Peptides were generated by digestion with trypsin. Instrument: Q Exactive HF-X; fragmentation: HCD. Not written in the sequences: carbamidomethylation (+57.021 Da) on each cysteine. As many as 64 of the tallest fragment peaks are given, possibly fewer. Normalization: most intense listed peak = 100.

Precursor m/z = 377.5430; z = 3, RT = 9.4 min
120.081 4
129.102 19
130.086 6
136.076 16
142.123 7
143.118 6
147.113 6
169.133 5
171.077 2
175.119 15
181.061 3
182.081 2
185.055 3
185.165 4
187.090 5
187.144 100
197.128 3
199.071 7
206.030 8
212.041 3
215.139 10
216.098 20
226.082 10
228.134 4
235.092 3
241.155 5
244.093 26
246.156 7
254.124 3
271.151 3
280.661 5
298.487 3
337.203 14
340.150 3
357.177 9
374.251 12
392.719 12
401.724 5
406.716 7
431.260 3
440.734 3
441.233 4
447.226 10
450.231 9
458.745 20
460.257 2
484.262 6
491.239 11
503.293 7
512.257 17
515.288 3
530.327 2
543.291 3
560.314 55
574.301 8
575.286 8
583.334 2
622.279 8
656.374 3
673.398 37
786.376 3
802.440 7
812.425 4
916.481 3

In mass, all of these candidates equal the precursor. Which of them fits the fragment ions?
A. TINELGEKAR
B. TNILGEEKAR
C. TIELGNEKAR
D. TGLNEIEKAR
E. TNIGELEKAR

Option A. Matched b and y ion counts: 14 for A, 8 for B, 8 for C, 5 for D and 8 for E.

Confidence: near certain, 99%
Explained peaks: 175.119 y1 +R; 246.156 y2 +A; 374.251 y3 +K; 503.293 y4 +E; 560.314 y5 +G; 280.661 y5^2; 673.398 y6 +L; 337.203 y6^2; 802.440 y7 +E; 401.724 y7^2; 916.481 y8 +N; 458.745 y8^2; 515.288 y9^2 +I; 215.139 b2 +TI; 543.291 y5-NH3; 656.374 y6-NH3; 392.719 y7-H2O^2; 450.231 y8-NH3^2; 197.128 b2-H2O; 187.144 a2; 216.098 internal NE-CO; 226.082 internal NE-H2O; 228.134 internal IN; 244.093 internal NE; 357.177 internal INE